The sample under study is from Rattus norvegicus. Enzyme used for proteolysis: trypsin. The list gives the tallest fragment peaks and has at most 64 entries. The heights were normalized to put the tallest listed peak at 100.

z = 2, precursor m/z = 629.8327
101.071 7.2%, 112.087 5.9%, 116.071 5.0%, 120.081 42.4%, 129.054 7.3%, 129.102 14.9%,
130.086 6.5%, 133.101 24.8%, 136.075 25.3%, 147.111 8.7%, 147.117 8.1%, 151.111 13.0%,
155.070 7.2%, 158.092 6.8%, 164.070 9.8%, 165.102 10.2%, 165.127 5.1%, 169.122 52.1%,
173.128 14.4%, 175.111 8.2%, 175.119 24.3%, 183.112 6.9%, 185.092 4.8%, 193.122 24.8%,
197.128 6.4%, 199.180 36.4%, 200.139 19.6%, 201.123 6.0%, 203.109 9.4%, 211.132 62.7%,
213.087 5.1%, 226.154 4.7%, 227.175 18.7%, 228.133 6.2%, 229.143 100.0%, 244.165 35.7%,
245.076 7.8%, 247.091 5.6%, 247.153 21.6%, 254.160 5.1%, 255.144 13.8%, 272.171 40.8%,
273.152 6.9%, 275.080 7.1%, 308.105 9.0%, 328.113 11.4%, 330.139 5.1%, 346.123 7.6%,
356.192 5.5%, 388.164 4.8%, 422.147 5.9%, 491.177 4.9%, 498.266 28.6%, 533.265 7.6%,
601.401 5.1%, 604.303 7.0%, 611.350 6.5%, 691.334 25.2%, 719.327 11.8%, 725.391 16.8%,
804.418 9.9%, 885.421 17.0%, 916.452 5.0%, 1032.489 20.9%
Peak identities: 175.119 is y1, 272.171 is y2, 498.266 is y4, 611.350 is y5, 725.391 is y6, 885.421 is y7, 1032.489 is y8, 227.175 is b2, 158.092 is y1-NH3, 254.160 is y2-H2O, 255.144 is y2-NH3, 199.180 is a2, 388.164 is C[Carbamidomethyl]NL internal, 422.147 is FC[Carbamidomethyl]N internal, 112.087 is Imm-R-NH3, 120.081 is Imm-F
ID: LLFC[Carbamidomethyl]NLPEPR
Certainty: 99%
Next best: none close
Mods: carbamidomethylation on C4; Chemical formula: C57H91N15O15S; Intensity explained: 30%; Backbone bonds with an ion: 7 of 9; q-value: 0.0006; Precursor neutral mass: 1257.651 Da; Termini: one end was not made by the enzyme